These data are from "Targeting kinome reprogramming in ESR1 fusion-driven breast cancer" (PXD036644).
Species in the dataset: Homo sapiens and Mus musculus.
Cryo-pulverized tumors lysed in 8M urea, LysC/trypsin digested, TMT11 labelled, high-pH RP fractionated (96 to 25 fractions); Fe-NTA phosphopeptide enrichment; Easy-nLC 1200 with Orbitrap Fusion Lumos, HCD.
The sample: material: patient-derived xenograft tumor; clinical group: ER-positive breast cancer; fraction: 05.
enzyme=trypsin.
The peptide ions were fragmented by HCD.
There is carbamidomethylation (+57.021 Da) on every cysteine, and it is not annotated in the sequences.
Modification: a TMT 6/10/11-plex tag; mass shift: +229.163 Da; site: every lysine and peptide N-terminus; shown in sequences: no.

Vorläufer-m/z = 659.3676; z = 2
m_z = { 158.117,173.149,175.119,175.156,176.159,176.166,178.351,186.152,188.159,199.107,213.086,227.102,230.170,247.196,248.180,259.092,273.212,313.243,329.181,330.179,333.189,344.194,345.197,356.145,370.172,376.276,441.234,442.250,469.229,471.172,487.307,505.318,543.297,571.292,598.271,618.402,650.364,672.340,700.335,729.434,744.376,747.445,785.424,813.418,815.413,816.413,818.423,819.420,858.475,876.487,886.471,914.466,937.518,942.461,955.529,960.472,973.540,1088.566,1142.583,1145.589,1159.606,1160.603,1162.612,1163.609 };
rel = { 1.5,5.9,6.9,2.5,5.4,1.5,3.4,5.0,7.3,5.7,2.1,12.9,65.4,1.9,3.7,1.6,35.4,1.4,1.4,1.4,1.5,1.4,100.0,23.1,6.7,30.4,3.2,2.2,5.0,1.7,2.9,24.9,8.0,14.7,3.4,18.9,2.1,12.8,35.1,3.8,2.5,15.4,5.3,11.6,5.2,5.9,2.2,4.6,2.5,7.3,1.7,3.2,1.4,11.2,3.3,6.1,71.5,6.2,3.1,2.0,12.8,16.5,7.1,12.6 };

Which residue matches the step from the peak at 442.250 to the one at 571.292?
They sit 129.042 apart, and that matches glutamate (E) (residue mass 129.043).

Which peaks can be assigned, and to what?
199.107 int PE-CO; 227.102 int PE; 230.170 tag ion; 259.092 int EE; 345.197 b1; 356.145 int PEE; 376.276 y1; 442.250 b2; 469.229 int PEEI; 487.307 y2-H2O; 505.318 y2; 543.297 a3; 571.292 b3; 598.271 int PEEIE; 618.402 y3; 650.364 precursor-H2O++; 672.340 a4; 700.335 b4; 729.434 y4-H2O; 747.445 y4; 785.424 a5; 813.418 b5; 858.475 y5-H2O; 876.487 y5; 914.466 a6; 942.461 b6; 955.529 y6-H2O; 973.540 y6

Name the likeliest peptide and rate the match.
DPEEIEK
P(correct): 90%
Lower-ranked matches: DPEELEK, probability 10%
The I/L forms fit the peaks equally well.

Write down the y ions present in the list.
y1, y2, y3, y4, y5 and y6.